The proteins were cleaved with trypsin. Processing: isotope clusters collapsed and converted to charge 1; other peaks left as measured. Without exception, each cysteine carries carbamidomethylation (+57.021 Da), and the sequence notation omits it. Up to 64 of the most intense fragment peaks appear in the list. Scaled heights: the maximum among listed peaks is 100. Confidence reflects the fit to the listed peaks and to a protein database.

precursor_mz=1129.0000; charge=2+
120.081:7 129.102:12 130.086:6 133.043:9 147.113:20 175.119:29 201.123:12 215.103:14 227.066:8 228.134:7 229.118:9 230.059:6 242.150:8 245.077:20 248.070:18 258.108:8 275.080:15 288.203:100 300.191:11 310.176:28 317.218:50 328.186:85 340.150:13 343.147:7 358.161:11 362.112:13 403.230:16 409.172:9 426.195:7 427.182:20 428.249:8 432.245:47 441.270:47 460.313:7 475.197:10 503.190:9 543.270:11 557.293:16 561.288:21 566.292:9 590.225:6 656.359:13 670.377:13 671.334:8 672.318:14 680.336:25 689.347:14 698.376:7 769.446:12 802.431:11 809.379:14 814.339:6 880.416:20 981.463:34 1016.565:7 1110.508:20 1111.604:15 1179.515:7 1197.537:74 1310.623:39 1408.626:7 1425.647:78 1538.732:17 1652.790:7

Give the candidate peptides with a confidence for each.
- EDLSCNIDLSETAENYDLR, probability 99%

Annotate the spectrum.
133.043 imm C(cam) | 175.119 y1 | 201.123 internal LS | 227.066 b2-H2O | 228.134 internal NI | 229.118 internal DL | 230.059 internal SC-H2O | 245.077 b2 | 248.070 internal SC | 275.080 internal CN | 288.203 y2 | 340.150 b3-H2O | 358.161 b3 | 362.112 internal SCN | 403.230 y3 | 427.182 b4-H2O | 475.197 internal LSCN | 503.190 internal CNID | 566.292 y4 | 680.336 y5 | 809.379 y6 | 814.339 b7-H2O | 880.416 y7 | 981.463 y8 | 1110.508 y9 | 1197.537 y10 | 1310.623 y11 | 1408.626 y12-NH3 | 1425.647 y12 | 1538.732 y13 | 1652.790 y14

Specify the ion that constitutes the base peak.
The annotation at m/z 288.203 is y2, which stands for the last 2 residues (LR), charge 1+.

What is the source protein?
Uncharacterized protein LOC118276698 isoform X1 (LOC118276698, A0A9R0DZ17, Spodoptera frugiperda), residues 298 to 316.